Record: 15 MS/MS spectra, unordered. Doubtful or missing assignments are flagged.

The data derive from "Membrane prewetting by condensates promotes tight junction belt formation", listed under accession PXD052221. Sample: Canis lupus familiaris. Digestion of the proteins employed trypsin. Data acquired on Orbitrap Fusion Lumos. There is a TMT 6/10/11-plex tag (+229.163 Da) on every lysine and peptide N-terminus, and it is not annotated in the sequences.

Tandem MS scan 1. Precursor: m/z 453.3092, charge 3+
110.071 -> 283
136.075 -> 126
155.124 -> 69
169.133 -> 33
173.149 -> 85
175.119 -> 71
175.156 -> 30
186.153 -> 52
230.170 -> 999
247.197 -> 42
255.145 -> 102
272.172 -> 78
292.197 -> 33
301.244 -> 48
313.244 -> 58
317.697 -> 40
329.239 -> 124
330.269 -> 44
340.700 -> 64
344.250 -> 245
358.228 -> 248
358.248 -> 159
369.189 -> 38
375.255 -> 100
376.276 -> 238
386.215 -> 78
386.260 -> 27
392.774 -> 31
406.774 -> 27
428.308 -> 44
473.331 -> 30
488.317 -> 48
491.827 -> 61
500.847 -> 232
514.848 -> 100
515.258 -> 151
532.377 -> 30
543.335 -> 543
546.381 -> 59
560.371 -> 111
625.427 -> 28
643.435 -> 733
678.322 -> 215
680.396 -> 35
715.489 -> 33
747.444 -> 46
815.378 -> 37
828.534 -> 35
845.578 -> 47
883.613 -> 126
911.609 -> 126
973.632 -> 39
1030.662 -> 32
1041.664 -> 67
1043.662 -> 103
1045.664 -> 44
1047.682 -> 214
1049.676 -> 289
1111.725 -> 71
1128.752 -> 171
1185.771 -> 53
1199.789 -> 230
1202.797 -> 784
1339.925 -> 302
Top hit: none found

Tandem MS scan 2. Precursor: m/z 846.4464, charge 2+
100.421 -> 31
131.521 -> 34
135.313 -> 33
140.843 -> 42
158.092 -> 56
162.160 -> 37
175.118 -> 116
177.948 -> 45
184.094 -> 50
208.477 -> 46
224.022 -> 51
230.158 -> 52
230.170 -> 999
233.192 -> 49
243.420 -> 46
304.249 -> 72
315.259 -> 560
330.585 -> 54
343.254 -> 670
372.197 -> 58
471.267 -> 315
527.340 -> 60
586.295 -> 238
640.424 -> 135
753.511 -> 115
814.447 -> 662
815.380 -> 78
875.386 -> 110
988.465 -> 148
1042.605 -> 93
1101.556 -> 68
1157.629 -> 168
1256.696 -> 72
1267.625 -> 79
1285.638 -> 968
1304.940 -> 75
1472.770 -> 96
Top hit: LPSLLSSDDVNM[+15.9949]R (95%)
Residues the ladder does not order: P2-S3, S6-D8, N11-M12
Peak annotations: 158.09 (y1-NH3) | 175.12 (y1) | 230.17 (tag ion) | 315.26 (a1) | 343.25 (b1) | 372.20 (y3-CH4SO) | 471.27 (y4-CH4SO) | 527.34 (b3) | 586.30 (y5-CH4SO) | 640.42 (b4) | 753.51 (b5) | 814.45 (precursor-CH4SO++) | 875.39 (y8-CH4SO) | 988.47 (y9-CH4SO) | 1042.61 (b8) | 1101.56 (y10-CH4SO) | 1157.63 (b9) | 1256.70 (b10) | 1285.64 (y12-CH4SO)

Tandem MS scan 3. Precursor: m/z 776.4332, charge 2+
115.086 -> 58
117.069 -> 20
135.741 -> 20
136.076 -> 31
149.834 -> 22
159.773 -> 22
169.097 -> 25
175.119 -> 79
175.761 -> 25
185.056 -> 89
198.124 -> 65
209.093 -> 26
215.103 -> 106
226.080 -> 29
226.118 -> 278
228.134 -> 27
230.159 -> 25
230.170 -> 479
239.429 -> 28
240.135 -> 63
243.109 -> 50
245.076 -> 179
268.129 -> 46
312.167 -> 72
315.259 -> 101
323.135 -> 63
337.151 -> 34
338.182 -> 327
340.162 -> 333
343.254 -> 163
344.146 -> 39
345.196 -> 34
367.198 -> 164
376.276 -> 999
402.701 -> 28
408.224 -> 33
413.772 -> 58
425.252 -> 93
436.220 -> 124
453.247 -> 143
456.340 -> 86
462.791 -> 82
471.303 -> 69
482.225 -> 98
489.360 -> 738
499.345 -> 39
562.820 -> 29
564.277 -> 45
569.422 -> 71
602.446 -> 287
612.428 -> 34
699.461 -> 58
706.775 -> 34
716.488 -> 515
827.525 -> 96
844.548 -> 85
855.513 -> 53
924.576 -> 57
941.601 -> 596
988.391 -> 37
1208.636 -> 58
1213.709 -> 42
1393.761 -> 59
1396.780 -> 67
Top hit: unidentified

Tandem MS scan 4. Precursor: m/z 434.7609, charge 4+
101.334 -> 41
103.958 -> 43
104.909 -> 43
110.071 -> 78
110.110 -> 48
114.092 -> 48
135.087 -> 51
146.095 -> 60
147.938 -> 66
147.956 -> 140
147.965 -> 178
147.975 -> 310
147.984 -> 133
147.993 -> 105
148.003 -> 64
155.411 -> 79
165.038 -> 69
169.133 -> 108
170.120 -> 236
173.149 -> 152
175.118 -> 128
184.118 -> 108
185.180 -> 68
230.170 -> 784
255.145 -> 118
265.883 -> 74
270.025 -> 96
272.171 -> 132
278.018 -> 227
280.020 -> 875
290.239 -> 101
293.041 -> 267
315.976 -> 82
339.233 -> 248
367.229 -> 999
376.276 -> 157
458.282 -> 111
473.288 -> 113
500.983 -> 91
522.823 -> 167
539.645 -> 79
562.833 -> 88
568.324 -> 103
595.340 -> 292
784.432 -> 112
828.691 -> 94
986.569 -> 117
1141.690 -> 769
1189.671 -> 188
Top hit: HLDPVRENLGK (70%)
Peak annotations: 110.07 (imm(H)) | 184.12 (b1++) | 230.17 (tag ion) | 339.23 (a1) | 367.23 (b1) | 376.28 (y1) | 473.29 (y6++) | 522.82 (y7++) | 562.83 (y8-NH3++) | 595.34 (b3) | 1141.69 (y8)

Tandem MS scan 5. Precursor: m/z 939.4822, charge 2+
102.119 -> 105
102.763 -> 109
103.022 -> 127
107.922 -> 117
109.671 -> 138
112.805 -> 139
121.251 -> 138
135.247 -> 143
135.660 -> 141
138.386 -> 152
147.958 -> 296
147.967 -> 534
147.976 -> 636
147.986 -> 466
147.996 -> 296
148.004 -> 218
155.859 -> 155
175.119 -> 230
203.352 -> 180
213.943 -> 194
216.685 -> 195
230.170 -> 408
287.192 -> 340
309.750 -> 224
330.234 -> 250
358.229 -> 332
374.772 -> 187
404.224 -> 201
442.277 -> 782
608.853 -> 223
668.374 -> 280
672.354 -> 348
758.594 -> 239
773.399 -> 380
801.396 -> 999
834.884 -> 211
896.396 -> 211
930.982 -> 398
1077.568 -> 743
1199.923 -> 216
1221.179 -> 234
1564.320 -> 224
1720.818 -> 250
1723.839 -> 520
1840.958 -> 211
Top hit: GAGGAEEPPSQPEGPLR (90%)
Residues the ladder does not order: G3-E6, P8-Q11, P12-E13, G14-L16
Peak annotations: 175.12 (y1) | 230.17 (tag ion) | 287.19 (b1) | 330.23 (a2) | 358.23 (b2) | 442.28 (y4) | 668.37 (y6) | 672.35 (b6) | 773.40 (a7) | 801.40 (b7) | 1077.57 (y10)

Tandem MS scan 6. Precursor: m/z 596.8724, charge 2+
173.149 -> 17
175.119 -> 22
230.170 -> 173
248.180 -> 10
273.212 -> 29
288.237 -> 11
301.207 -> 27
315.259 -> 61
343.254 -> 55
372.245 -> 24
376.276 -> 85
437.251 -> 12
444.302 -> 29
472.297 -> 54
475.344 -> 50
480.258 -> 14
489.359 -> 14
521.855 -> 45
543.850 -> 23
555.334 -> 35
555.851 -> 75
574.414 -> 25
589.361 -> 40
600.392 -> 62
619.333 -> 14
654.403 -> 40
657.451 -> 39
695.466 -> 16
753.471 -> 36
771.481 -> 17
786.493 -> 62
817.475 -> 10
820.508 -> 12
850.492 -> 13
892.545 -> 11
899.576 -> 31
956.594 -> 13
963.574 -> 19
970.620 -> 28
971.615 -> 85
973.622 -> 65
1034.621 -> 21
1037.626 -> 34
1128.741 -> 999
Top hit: unidentified

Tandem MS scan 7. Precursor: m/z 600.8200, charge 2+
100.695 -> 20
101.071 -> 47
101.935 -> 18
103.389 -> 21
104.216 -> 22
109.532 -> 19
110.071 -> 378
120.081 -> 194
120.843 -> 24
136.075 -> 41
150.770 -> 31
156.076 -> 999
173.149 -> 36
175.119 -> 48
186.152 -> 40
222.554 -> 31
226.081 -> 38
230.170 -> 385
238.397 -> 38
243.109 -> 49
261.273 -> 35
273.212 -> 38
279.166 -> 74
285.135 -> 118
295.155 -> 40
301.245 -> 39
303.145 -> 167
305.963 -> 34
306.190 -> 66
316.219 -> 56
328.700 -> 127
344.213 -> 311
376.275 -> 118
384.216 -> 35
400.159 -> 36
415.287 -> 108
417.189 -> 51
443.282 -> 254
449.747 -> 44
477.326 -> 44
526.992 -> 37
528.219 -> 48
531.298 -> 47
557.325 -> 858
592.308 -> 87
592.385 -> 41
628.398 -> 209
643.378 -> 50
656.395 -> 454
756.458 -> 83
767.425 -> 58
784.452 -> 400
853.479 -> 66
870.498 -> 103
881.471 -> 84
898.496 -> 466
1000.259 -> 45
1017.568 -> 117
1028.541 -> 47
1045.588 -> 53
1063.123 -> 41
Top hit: no confident match

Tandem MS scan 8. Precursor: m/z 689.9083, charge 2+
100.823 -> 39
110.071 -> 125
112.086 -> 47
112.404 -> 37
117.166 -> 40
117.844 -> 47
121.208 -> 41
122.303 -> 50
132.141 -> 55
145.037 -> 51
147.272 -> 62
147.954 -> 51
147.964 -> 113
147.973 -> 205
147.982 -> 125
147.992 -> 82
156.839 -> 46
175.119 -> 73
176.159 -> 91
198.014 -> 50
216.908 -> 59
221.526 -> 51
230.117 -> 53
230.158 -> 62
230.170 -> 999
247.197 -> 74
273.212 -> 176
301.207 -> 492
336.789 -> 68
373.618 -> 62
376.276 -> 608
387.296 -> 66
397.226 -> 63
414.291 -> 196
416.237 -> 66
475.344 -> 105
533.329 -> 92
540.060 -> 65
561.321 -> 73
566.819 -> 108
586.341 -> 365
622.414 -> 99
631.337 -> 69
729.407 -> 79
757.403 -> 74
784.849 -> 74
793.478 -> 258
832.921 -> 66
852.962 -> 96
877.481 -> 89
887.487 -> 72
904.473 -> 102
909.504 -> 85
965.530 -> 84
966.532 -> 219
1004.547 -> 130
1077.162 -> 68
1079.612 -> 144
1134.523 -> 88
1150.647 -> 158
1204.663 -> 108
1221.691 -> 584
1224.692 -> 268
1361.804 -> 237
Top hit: ALGDGNFVK (85%)
Residues the ladder does not order: G3-D4, G5-N6
Peak annotations: 230.17 (tag ion) | 273.21 (a1) | 301.21 (b1) | 376.28 (y1) | 414.29 (b2) | 475.34 (y2) | 586.34 (b4) | 622.41 (y3) | 729.41 (a6) | 757.40 (b6) | 793.48 (y5) | 904.47 (b7) | 965.53 (y7)

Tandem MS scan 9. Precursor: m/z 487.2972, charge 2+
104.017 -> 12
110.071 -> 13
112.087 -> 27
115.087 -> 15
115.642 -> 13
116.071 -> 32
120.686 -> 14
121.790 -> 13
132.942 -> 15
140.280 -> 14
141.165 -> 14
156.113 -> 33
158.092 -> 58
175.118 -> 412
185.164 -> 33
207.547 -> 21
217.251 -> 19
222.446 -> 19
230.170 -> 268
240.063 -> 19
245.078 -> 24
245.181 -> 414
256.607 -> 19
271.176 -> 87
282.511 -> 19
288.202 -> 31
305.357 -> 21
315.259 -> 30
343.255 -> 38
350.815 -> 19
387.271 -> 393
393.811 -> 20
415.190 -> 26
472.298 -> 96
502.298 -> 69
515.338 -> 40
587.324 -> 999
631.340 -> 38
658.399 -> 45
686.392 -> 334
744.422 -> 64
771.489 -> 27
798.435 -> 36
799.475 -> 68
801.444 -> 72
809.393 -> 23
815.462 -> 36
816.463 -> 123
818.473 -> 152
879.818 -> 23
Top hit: unidentified

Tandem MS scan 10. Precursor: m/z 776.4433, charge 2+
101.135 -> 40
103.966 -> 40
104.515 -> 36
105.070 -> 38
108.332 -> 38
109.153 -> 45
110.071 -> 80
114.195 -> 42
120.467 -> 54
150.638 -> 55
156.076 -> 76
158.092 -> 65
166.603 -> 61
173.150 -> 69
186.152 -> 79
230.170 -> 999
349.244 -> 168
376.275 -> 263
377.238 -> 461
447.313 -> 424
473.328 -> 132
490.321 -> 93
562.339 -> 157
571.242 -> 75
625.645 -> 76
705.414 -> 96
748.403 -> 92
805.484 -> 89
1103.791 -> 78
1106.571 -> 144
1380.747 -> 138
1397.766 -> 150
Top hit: FINTVADDAK (98%)
Taxon: Canis lupus | Residues the ladder does not order: N3-T4, A6-D7
Peak annotations: 230.17 (tag ion) | 349.24 (a1) | 376.28 (y1) | 377.24 (b1) | 447.31 (y2) | 490.32 (b2) | 562.34 (y3) | 705.41 (b4) | 748.40 (y5)

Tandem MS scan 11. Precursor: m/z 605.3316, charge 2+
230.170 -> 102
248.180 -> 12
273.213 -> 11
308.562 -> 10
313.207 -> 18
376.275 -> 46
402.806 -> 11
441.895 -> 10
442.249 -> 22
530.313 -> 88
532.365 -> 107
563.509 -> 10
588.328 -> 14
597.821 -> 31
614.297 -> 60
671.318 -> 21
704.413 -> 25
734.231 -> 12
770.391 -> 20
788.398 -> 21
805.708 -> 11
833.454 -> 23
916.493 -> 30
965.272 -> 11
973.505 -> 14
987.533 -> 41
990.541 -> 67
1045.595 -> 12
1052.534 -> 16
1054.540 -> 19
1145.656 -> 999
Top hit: M[+15.9949]EGDGVK (80%)
Peak annotations: 230.17 (tag ion) | 376.28 (y1) | 442.25 (b2-CH4SO) | 532.37 (y3) | 614.30 (b4-CH4SO) | 671.32 (b5-CH4SO) | 704.41 (y5) | 770.39 (b6-CH4SO) | 833.45 (y6)

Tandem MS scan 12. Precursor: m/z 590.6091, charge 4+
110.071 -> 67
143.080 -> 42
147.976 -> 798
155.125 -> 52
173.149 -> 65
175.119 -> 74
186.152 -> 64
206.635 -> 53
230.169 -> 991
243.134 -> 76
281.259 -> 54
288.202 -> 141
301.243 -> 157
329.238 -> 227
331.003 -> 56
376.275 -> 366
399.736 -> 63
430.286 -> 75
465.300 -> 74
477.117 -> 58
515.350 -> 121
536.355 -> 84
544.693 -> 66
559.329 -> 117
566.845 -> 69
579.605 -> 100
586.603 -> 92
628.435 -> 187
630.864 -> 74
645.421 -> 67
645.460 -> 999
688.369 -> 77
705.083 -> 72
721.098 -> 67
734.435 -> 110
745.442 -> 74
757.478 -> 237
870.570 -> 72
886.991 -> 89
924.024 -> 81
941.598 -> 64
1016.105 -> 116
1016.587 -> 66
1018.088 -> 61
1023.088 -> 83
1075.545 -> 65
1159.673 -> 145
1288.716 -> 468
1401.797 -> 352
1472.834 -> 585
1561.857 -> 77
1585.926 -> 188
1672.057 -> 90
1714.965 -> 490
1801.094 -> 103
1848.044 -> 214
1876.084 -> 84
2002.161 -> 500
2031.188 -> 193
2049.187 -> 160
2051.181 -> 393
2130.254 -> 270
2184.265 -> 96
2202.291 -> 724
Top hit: unknown

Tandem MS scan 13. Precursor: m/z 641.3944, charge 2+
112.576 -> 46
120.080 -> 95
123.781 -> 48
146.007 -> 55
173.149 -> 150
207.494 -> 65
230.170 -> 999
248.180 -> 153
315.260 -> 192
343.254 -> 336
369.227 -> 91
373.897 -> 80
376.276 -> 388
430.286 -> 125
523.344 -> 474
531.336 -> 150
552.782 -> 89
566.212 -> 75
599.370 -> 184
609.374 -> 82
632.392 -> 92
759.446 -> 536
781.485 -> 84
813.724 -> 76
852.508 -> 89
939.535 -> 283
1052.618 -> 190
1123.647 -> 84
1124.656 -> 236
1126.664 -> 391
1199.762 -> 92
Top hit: ISTIDFK (60%) or LSTLDFK (5%)
The sequence fits with Ile and with Leu.
Peak annotations, assuming the first: 120.08 (imm(F)) | 230.17 (tag ion) | 315.26 (a1) | 343.25 (b1) | 376.28 (y1) | 430.29 (b2) | 523.34 (y2) | 531.34 (b3) | 632.39 (precursor-H2O++) | 759.45 (b5) | 852.51 (y5) | 939.54 (y6)

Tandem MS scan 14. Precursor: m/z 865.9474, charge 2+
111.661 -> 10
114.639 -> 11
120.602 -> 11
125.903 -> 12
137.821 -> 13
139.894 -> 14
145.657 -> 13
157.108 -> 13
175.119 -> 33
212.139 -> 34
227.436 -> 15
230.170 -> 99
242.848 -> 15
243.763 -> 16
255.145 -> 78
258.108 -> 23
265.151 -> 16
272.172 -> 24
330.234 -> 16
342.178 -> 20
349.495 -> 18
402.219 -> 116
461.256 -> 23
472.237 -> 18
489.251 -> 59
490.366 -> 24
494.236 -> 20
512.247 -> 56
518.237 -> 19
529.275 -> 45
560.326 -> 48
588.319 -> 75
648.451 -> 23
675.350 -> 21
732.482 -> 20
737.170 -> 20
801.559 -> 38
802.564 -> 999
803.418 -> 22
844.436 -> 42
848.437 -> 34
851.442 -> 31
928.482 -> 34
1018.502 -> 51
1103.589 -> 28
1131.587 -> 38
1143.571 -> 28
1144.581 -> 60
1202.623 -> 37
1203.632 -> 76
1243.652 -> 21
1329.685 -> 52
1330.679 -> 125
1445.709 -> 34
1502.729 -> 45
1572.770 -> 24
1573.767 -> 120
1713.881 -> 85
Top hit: unassigned

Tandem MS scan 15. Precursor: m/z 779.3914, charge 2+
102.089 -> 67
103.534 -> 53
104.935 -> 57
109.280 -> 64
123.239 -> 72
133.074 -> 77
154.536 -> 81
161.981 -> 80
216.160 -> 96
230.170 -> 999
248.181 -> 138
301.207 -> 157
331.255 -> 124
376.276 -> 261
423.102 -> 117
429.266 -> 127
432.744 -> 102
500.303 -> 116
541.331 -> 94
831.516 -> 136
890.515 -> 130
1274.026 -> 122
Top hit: none found